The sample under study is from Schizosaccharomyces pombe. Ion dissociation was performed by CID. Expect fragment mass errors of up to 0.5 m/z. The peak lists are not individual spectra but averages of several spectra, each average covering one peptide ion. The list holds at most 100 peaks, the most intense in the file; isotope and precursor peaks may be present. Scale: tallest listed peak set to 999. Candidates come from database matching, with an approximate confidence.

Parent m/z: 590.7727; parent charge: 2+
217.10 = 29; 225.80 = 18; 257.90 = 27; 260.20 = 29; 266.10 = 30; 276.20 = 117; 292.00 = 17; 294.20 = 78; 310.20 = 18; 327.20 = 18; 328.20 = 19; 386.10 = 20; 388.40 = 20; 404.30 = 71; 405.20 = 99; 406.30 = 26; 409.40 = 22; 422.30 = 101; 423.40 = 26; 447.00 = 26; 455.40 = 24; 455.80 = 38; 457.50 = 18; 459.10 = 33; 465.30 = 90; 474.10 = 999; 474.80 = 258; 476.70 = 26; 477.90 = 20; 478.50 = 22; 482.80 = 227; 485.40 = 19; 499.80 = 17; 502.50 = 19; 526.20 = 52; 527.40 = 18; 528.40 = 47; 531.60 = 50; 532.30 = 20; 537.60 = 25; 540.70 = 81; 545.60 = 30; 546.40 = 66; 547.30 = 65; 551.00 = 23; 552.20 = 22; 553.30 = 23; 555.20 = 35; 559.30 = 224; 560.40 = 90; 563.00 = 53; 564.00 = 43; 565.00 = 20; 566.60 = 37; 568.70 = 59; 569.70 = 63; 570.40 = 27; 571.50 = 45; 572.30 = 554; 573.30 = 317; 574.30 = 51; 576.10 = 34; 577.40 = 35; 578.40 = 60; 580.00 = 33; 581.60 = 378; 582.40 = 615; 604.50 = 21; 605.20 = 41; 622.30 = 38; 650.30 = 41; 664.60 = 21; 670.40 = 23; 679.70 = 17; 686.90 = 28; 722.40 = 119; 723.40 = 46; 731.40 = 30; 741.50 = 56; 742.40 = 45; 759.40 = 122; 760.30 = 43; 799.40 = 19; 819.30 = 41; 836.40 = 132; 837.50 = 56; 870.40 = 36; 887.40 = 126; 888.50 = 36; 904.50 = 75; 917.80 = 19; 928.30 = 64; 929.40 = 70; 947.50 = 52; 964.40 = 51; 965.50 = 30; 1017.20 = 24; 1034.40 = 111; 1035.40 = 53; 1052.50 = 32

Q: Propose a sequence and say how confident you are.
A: {"TDQNYHQFK": "secure"}

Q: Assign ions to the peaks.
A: 217.10: b2; 276.20: y2-H2O; 294.20: y2; 327.20: b3-H2O; 404.30: y3-H2O; 405.20: y3-NH3; 406.30: y3-NH3+i; 422.30: y3; 423.40: y3+i; 482.80: y7(2+); 540.70: y8(2+); 559.30: y4; 560.40: y4+i; 581.60: prec-H2O(2+); 605.20: b5-NH3; 622.30: b5; 722.40: y5; 723.40: y5+i; 759.40: b6; 760.30: b6+i; 836.40: y6; 837.50: y6+i; 870.40: b7-NH3; 887.40: b7; 888.50: b7+i; 947.50: y7-NH3; 964.40: y7; 965.50: y7+i; 1034.40: b8; 1035.40: b8+i

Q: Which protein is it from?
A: C-4 methylsterol oxidase erg25 (erg25, Q9UUH4), residues 276 to 284.

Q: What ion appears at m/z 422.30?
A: m/z 422.30 corresponds to y3, i.e. the last 3 residues (QFK), charge 1+.